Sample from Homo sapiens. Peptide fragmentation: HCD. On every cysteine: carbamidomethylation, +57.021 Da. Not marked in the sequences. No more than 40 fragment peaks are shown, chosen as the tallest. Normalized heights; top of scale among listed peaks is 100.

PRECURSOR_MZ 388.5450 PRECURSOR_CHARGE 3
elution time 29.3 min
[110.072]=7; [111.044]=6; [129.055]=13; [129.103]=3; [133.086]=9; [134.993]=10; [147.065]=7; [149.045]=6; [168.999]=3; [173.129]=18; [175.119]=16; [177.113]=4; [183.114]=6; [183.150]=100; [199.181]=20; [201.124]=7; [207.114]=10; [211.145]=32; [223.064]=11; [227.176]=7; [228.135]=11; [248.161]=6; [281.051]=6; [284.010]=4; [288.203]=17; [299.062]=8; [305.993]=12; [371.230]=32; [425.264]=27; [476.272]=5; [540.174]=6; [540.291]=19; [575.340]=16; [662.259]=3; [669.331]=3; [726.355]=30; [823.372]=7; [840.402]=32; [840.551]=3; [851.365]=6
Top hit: PIINGEDHLR (0.99)
Modifications: none | Chemical formula: C50H82N16O16 | Mass error: +3.2 ppm | Source protein: Leucine-rich repeat-containing protein 49 (LRRC49, Q8IUZ0) | Protein positions: 106-115 | Observed mass: 1162.613 Da | Stretches of unproven order: P1-I2
Marked peaks: 110.072 imm(H); 175.119 y1; 183.150 a2; 199.181 internal II-CO; 211.145 b2; 227.176 internal II; 228.135 internal IN; 288.203 y2; 425.264 y3; 540.291 y4; 669.331 y5; 726.355 y6; 823.372 y7-NH3; 840.402 y7